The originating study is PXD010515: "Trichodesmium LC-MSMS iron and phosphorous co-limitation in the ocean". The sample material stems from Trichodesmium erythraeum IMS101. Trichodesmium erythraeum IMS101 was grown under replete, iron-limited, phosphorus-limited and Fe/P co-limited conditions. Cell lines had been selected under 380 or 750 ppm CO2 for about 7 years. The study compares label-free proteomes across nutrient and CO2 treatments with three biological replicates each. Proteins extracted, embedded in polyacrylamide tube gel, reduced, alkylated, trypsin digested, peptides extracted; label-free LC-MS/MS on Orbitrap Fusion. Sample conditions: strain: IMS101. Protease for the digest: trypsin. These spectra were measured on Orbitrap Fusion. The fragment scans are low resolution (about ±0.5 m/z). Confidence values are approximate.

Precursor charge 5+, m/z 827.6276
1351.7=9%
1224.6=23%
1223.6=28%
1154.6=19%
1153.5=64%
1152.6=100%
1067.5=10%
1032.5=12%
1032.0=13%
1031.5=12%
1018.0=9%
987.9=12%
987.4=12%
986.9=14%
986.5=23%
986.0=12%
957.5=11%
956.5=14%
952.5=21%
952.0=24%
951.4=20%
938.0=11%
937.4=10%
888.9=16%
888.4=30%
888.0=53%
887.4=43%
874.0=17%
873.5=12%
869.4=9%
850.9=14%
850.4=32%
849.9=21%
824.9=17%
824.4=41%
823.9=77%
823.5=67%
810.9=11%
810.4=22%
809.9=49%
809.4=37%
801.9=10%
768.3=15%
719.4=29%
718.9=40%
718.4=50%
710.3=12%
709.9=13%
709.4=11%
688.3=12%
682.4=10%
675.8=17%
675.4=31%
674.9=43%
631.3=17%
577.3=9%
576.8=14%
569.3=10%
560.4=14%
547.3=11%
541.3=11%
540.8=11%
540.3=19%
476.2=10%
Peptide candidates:
- RVAEIIIQRPGDSPIQQC[Carbamidomethyl]VSTSPSYQAPVSTHAGINTR | 99%
Precursor mass error: -1.5 ppm | Explained intensity: 38% | Bond coverage: 15 of 37 | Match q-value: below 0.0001 | Protein: Carboxysome assembly protein CcmM (Tery_3849, Q10XY3) | Neutral mass: 4133.102 Da | Order not fixed by the main ion series: R1-I5, I7-R9, P10-D12, P14-I15, Q17-Y25, P28-V29, G34-R38
Ions assigned:
540.3: b_9++
560.4: y_5
569.3: b_5
631.3: y_6
674.9: b_12++
682.4: b_6
718.4: b_13++
768.3: y_7
823.5: b_15++
869.4: y_8
888.0: b_16++
956.5: y_9
957.5: y_9 isotope
1152.6: y_11
1153.5: y_11 isotope
1223.6: y_12
1224.6: y_12 isotope
1351.7: y_13